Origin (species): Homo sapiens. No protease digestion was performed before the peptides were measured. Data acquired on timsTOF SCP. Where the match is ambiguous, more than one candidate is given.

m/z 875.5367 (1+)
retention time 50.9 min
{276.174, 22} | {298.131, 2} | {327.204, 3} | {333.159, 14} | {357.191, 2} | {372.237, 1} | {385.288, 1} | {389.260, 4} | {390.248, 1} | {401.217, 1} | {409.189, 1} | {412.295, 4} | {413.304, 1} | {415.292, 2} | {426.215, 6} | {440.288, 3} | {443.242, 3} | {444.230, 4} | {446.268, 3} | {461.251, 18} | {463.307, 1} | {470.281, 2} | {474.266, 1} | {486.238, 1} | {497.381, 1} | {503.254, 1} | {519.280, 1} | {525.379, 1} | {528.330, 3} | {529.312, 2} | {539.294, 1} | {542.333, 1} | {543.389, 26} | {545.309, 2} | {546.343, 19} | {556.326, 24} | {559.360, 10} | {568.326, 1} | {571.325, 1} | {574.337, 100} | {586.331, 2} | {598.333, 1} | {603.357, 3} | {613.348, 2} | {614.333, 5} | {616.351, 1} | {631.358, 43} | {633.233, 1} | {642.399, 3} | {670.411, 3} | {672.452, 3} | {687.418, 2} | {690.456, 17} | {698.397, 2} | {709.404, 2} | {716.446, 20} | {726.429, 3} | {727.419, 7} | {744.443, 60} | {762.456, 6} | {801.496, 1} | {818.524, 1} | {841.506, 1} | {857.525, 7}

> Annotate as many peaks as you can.
415.292 = y4, 543.389 = y5, 690.456 = y6, 818.524 = y7, 333.159 = b3, 461.251 = b4, 574.337 = b5, 631.358 = b6, 744.443 = b7, 801.496 = y7-NH3, 443.242 = b4-H2O, 444.230 = b4-NH3, 556.326 = b5-H2O, 613.348 = b6-H2O, 614.333 = b6-NH3, 726.429 = b7-H2O, 727.419 = b7-NH3, 546.343 = a5, 603.357 = a6, 716.446 = a7, 857.525 = parent-H2O, 276.174 = int FK, 389.260 = int FKI, 412.295 = int KIGL, 413.304 = int KIGL M+1

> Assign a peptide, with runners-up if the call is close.
GQFKIGLI - 0.99

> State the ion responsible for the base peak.
The peak at m/z 574.337 is the ion b5, which here means the first 5 residues (GQFKI), charge 1+.